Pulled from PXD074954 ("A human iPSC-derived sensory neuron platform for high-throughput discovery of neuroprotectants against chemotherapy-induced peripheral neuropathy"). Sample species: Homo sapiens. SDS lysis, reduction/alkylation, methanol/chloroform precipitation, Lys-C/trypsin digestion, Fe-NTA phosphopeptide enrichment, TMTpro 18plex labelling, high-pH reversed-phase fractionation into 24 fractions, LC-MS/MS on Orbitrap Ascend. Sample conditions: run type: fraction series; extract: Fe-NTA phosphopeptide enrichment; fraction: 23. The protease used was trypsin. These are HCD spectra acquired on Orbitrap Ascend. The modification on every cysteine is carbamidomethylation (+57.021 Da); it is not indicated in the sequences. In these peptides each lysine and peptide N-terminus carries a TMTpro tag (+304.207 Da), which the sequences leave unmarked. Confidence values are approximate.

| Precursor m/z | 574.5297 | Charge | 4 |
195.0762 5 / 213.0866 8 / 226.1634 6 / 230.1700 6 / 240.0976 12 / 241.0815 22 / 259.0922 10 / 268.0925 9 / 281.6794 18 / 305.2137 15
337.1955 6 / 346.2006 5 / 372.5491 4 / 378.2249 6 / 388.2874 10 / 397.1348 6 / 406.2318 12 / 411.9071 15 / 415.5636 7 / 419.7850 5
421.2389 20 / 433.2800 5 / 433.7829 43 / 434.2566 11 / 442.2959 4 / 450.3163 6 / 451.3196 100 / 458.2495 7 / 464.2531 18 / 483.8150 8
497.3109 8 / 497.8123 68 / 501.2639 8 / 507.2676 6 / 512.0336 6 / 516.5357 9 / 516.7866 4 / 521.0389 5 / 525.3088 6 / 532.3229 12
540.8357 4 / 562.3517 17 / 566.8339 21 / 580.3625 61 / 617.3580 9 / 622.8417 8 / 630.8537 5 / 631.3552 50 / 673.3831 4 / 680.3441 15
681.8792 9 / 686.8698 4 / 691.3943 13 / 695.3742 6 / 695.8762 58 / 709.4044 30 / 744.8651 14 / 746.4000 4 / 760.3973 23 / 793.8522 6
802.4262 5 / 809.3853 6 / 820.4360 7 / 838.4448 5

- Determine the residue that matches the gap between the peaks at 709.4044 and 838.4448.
  That is a gap of 129.0404, so it matches glutamate (E) (residue mass 129.0426).

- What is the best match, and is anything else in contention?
  1) EKQS(ph)S(ph)EEEEK [secure]

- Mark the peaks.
  226.1634,y1++
241.0815,int. EE-H2O
259.0922,int. EE
281.6794,y2-H2O++
305.2137,whole tag
346.2006,y3-H2O++
433.7829,b2++
434.2566,b1
451.3196,y1
497.8123,b3++
532.3229,b4-H3PO4++
562.3517,y2-H2O
580.3625,y2
680.3441,b6-H3PO4++
691.3943,y3-H2O
709.4044,y3
744.8651,b7-H3PO4++
793.8522,b7++
809.3853,b8-H3PO4++
820.4360,y4-H2O
838.4448,y4

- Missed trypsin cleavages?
  n = 1; after K2.

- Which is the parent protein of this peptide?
  Zinc transporter SLC39A7 (SLC39A7, Q92504), residues 272 to 281.